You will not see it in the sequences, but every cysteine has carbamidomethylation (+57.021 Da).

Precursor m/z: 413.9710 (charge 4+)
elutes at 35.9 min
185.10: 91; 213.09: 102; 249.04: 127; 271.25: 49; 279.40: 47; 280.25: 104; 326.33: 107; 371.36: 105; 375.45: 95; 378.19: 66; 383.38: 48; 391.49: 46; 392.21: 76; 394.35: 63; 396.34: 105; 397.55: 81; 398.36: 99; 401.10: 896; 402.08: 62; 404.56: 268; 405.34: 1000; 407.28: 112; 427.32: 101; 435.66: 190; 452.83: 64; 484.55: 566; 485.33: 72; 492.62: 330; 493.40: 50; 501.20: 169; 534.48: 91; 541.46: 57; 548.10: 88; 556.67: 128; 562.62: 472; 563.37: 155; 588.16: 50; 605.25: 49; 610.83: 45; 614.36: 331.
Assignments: {"b4++": 271.25, "b2": 280.25, "y6++": 378.19, "b6++": 392.21, "b3": 427.32, "y7++": 435.66, "y8++": 492.62, "b4": 541.46, "y9++": 556.67, "b10++": 610.83}
Candidate: R(+10)LFNQNDSVK(+8)YDK(+8) (very high)
Modifications: a heavy SILAC label on R1, a heavy SILAC label on K10 and a heavy SILAC label on K13 | Chemical formula: C53[13C]18H111N13[15N]8O23 | Theoretical neutral mass: 1651.8528 Da | Precursor mass error: +1.2 ppm | Share of listed intensity explained: 17% | Source protein: 5-methyltetrahydropteroyltriglutamate--homocysteine methyltransferase (metE, A6QE38) | Position in protein: 356-368 | Protein's organism: Staphylococcus aureus

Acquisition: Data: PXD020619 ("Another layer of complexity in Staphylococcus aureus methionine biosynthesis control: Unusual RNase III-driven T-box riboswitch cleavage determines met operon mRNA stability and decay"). The specimen is from Staphylococcus aureus subsp. aureus str. Newman. Protease used: trypsin. MS/MS fragmentation: CID. Fragment tolerance: 0.5 m/z.